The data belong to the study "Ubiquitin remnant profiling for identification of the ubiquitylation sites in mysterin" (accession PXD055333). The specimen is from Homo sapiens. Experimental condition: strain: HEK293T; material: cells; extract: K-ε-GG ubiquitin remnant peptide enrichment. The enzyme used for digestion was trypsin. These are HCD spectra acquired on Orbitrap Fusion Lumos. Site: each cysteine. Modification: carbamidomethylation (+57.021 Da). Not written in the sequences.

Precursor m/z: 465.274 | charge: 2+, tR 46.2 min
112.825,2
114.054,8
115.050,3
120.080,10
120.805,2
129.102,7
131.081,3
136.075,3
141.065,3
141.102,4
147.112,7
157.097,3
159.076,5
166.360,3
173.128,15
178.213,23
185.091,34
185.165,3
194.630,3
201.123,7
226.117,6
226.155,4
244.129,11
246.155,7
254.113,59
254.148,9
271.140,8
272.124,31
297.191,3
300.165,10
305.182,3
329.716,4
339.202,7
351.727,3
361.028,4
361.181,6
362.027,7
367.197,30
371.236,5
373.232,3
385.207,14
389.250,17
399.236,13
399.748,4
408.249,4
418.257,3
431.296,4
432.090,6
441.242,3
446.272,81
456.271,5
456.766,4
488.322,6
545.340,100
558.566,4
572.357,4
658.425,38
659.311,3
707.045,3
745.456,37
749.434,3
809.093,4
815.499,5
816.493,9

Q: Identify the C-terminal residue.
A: Residue: lysine (K).

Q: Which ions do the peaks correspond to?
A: b1 (114.05) | y1-H2O (129.10) | int(AS-CO) (131.08) | int(AS-H2O) (141.07) | y1 (147.11) | a2 (157.10) | int(AS) (159.08) | int(SL-CO) (173.13) | b2 (185.09) | int(SL) (201.12) | a3 (244.13) | b3-H2O (254.11) | b3 (272.12) | int(GK[GG]) (300.17) | y5++ (329.72) | b4-H2O (367.20) | y6++ (373.23) | b4 (385.21) | y2 (389.25) | int(VGK[GG]) (399.24) | y7-H2O++ (399.75) | y3 (446.27) | precursor-H2O++ (456.27) | precursor-NH3++ (456.77) | y4 (545.34) | y5 (658.43) | y6 (745.46) | y7 (816.49)

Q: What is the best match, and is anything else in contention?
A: [Acetyl]-AASLVGK[GG]K
Confidence in the match: 85%
Close rivals: [Acetyl]-AASLVGKK[GG] - 10%

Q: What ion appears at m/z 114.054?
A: m/z 114.054 = b1; the first residue (A), charge 1+.

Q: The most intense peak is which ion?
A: The signal at m/z 545.340 is annotated y4: the last 4 residues (VGKK), charge 1+.

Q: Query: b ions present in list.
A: b1, b2, b3 and b4.

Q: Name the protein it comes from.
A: Inosine triphosphate pyrophosphatase (ITPA, Q9BY32), residues 2 to 9.